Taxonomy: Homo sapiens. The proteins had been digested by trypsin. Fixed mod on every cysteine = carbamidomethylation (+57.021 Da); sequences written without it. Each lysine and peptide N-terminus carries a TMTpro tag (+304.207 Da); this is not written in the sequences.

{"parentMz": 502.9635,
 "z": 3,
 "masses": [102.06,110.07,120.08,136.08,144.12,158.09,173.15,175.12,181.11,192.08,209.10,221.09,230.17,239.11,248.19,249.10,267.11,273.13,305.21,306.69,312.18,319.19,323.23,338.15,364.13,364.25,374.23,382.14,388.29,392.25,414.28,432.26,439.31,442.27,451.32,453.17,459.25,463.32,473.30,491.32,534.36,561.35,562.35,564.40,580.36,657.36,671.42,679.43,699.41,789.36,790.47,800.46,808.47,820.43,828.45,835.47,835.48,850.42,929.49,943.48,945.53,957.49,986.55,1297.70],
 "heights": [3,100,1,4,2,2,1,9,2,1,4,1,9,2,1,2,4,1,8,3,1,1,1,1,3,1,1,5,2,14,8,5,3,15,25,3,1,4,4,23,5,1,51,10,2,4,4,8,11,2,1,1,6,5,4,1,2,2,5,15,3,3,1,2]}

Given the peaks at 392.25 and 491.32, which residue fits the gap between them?
The gap is 99.07, which matches valine (V), residue mass 99.07.

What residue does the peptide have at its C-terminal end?
K (lysine).

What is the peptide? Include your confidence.
SVAHEDIK
Probability correct: 0.99

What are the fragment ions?
110.07 Imm-H, 562.35 b3, 451.32 y1, 491.32 b2, 943.48 b6, 392.25 b1, 699.41 b4, 564.40 y2, 679.43 y3, 305.21 intact tag, 808.47 y4, 534.36 a3, 382.14 internal HED, 463.32 a2, 828.45 b5, 671.42 a4, 209.10 internal AH, 473.30 b2-H2O, 267.11 internal HE, 102.06 Imm-E, 945.53 y5, 364.13 internal HED-H2O, 453.17 internal AHED, 249.10 internal HE-H2O, 239.11 internal HE-CO, 181.11 internal AH-CO, 338.15 internal AHE, 364.25 a1, 800.46 a5, 790.47 y4-H2O

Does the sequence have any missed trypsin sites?
Missed cleavages: none.